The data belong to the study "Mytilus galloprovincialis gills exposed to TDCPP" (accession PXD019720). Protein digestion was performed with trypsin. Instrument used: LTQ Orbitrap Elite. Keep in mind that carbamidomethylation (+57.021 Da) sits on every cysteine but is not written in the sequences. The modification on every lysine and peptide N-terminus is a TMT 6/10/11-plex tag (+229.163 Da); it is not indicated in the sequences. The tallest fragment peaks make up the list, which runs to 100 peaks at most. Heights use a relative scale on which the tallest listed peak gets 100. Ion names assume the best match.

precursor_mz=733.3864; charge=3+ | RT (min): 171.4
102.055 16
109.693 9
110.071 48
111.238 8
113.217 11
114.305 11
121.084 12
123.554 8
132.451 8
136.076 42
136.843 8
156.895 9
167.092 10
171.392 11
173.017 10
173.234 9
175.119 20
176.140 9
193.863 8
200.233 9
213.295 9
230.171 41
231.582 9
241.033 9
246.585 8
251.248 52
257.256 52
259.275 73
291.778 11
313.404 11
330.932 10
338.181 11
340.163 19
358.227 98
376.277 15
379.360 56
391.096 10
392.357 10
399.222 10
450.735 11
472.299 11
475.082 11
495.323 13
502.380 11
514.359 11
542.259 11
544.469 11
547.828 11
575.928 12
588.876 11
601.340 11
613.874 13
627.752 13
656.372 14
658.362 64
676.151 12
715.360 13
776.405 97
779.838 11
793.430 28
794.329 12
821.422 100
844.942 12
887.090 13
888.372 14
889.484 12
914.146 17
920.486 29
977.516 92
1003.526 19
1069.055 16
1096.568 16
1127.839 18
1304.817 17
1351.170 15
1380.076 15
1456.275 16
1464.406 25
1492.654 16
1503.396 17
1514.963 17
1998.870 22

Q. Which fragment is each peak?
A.
m/z 175.119: y1+ +R
m/z 338.181: y2+ +Y
m/z 776.405: y6+
m/z 889.484: y7+ +L
m/z 1003.526: y8+ +N
m/z 472.299: b2+ +EL
m/z 601.340: b3+ +E
m/z 658.362: b4+ +G
m/z 821.422: b5+ +Y
m/z 920.486: b6+ +V
m/z 977.516: b7+ +G
m/z 793.430: a5+
m/z 340.163: PNQ internal
m/z 102.055: imm(E)
m/z 136.076: imm(Y)
m/z 230.171: cleaved tag

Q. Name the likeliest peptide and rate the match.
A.
- ELEGYVGFANLPNQVYR - 99%

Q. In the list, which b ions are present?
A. b2, b3, b4, b5, b6 and b7.

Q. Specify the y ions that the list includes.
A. y1, y2, y6, y7 and y8.

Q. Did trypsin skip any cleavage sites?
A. None.